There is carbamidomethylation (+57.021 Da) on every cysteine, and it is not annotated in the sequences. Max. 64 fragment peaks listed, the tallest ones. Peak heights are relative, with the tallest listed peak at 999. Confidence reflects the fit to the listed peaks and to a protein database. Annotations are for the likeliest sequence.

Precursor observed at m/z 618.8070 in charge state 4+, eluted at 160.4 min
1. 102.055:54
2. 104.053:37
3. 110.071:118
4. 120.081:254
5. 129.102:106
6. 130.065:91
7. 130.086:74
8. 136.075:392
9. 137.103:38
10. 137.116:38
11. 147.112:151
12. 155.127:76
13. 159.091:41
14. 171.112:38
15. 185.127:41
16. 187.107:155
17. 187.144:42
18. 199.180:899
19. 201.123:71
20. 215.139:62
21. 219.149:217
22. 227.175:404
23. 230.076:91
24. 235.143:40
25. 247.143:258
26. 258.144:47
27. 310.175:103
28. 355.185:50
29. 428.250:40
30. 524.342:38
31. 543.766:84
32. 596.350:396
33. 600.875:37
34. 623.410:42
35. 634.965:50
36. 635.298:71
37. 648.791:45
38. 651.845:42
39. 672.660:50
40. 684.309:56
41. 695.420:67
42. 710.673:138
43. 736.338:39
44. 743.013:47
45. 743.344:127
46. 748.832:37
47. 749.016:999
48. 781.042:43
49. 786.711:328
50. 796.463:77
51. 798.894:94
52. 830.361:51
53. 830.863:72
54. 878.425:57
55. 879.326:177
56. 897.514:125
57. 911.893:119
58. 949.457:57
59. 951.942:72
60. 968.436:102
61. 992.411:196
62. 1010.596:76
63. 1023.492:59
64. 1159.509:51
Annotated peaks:
- 147.112: y1 +K
- 310.175: y2 +Y
- 878.425: y6
- 949.457: y7 +A
- 543.766: y8(2+) +H
- 951.942: y15(2+)
- 634.965: y15(3+)
- 672.660: y16(3+) +I
- 710.673: y17(3+) +N
- 749.016: y18(3+) +D
- 786.711: y19(3+) +I
- 227.175: b2 +LI
- 129.102: y1-H2O
- 130.086: y1-NH3
- 199.180: a2
- 201.123: internal IS
- 230.076: internal DN
- 102.055: immonium E
- 110.071: immonium H
- 136.075: immonium Y
- 635.298: y15(3+) iso1
Candidate peptides:
1. LIDNISSREEIDHAEYYLYK as its M+1 isotope | good
Mods: none
Chemical formula: C111H167N27O37
Matched intensity: 54%
Taxon: Homo sapiens
Neutral mass: 2471.199 Da (M+1 peak)

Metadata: The analysed material came from Homo sapiens. Sample conditions: material: cells; strain: 143B.TK- and its rho0 derivative (mixed); method: SILAC labelling, Q Exactive; silac mix: rho0 cells versus parental 143B.TK- cells; fraction: pH 6. Peptides were produced with trypsin as the protease. Fragmentation technique: HCD.